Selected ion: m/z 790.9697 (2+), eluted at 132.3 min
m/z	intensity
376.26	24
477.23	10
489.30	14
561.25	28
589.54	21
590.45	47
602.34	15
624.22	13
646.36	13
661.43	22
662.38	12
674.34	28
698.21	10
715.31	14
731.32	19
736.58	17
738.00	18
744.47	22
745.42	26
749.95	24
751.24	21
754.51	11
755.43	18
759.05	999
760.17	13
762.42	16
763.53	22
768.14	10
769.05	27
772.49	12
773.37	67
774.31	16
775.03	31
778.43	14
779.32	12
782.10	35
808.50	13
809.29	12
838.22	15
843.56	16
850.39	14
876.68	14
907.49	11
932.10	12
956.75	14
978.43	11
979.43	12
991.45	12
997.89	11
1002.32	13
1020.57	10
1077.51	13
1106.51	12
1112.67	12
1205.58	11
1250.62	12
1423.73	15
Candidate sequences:
1. [TMT6plex]-TTELVM[Oxidation]ATLK[TMT6plex] - 0.90
PTMs: a TMT 6/10/11-plex tag on the N-terminus, oxidation on M6 and a TMT 6/10/11-plex tag on K10
Formula: C64[13C]8H127N13[15N]2O21S
Matched intensity: 15%
Protein: Ubiquinol-cytochrome-c reductase complex assembly factor 3 (Uqcc3, Q8K2T4)
Precursor neutral mass: 1579.925 Da
Matched peaks:
376.26: y1
561.25: b3
590.45: y3
661.43: y4
662.38: y4 isotope
674.34: b4
745.42: a5
773.37: b5
774.31: b5 isotope
782.10: precursor-H2O++

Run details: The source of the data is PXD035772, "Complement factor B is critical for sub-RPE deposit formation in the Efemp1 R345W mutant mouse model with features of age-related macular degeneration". The sample was prepared from Mus musculus. The proteins had been digested by trypsin. Setup: Orbitrap Fusion Lumos, CID. The fragment scans are low resolution (about ±0.5 m/z).